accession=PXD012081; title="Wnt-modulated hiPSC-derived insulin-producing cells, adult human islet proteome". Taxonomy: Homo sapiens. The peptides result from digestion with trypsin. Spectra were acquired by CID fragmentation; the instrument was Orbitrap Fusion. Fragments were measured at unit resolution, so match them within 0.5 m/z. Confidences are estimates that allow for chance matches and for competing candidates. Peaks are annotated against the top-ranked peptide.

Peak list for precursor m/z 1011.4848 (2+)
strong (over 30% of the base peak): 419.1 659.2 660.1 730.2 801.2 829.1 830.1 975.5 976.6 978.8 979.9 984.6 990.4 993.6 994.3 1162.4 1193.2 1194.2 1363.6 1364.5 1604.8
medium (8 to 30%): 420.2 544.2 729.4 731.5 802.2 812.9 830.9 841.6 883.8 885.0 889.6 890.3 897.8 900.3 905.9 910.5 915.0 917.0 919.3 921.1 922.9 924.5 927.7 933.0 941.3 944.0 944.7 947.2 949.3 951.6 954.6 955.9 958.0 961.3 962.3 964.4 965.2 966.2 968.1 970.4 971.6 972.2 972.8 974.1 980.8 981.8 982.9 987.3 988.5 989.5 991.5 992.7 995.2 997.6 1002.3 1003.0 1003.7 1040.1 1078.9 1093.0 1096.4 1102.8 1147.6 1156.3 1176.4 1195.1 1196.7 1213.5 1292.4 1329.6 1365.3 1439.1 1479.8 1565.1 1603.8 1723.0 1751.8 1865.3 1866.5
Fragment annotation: 419.1 -> y3+, 1096.4 -> y9+, 1193.2 -> y10+, 1292.4 -> y11+, 1363.6 -> y12+, 544.2 -> b3+, 659.2 -> b4+, 730.2 -> b5+, 829.1 -> b6+, 1176.4 -> y10-NH3+, 1002.3 -> parent-H2O++, 830.1 -> b6+ isotope
What it could be: {"[+229.1629]-ANEDAVPLC[+57.0215]MSADFPR": 0.90}
Modified residues: a TMT 6/10/11-plex tag on the N-terminus and carbamidomethylation on C9 | Molecular formula: C83[13C]4H137N22[15N]O28S2 | Share of listed intensity explained: 19% | Backbone bonds with an ion: 6 of 15 | Species: Homo sapiens